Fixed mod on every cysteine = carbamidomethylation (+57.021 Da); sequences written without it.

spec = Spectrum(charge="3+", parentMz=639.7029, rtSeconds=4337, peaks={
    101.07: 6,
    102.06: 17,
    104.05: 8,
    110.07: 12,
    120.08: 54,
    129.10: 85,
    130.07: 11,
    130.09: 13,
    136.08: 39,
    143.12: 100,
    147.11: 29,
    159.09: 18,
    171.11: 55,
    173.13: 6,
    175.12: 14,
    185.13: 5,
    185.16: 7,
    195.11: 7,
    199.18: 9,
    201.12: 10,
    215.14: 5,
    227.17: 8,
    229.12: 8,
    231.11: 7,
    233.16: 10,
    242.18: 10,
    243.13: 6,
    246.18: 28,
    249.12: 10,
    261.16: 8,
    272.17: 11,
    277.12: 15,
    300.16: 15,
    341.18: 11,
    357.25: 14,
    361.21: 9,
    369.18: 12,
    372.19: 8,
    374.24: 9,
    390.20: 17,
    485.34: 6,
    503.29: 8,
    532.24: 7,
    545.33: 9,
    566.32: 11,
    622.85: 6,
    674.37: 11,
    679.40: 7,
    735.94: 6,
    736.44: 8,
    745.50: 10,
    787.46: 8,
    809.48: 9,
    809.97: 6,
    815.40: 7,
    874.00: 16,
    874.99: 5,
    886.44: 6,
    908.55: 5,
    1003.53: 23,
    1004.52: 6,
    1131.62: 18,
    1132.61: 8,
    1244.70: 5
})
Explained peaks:
147.11 y1
246.18 y2
361.21 y3
545.33 y5
674.37 y6
787.46 y7
1003.53 y9
1131.62 y10
566.32 y10(2+)
1244.70 y11
622.85 y11(2+)
679.40 y12(2+)
735.94 y13(2+)
809.48 y14(2+)
874.00 y15(2+)
171.11 b2
300.16 b3
129.10 y1-H2O
130.09 y1-NH3
143.12 a2
185.13 int AI
199.18 int LL-CO
201.12 int VE-CO
215.14 int EL-CO
227.17 int LL
229.12 int VE
233.16 int FL-CO
242.18 int IK
243.13 int EL
249.12 int EF-CO
261.16 int FL
277.12 int EF
374.24 int FLL
390.20 int EFL
503.29 int EFLL
102.06 immonium E
120.08 immonium F
736.44 y13(2+) isotope
Sequences that fit: {"AVEFLLIKSELEAIDVK": 0.99}
Molecular formula: C89H149N19O27
Calculated mass: 1916.0870 Da
Precursor error: -0.1 ppm
Backbone bonds with an ion: 13 of 16
Species: Homo sapiens
Precursor neutral mass: 1916.087 Da

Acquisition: The material is from Homo sapiens. Experimental condition: material: ejaculated spermatozoa. Protease: trypsin. Fragmentation = HCD.